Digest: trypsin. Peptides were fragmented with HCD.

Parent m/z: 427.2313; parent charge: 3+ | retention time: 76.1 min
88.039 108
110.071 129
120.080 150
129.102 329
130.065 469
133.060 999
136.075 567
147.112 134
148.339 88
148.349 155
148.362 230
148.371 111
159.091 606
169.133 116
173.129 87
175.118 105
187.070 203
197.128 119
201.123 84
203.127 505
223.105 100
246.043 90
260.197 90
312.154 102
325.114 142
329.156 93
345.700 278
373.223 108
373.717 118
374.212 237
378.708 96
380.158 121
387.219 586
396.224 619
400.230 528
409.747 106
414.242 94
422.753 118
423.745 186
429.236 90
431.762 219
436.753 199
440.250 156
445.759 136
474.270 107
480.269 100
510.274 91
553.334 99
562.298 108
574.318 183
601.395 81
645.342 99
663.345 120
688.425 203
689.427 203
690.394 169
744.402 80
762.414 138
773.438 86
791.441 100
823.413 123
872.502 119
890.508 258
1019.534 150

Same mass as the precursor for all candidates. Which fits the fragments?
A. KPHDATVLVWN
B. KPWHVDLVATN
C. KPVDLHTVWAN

Best fit: C
Looking at matched b and y ions, we get 2 for A, 2 for B and 10 for C.

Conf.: very strong
Fragment annotation:
m/z 88.039: D immonium
m/z 110.071: H immonium
m/z 133.060: y1
m/z 159.091: W immonium
m/z 169.133: internal PV-CO
m/z 173.129: internal TV-CO
m/z 187.070: y2-NH3
m/z 197.128: internal PV
m/z 201.123: internal TV
m/z 312.154: internal PVD
m/z 345.700: b6++
m/z 387.219: b7-H2O++
m/z 396.224: b7++
m/z 436.753: b8-H2O++
m/z 440.250: b4
m/z 445.759: b8++
m/z 553.334: b5
m/z 562.298: internal PVDLH
m/z 574.318: b10++
m/z 663.345: internal PVDLHT
m/z 690.394: b6
m/z 791.441: b7
m/z 823.413: y7-NH3
m/z 872.502: b8-H2O
m/z 890.508: b8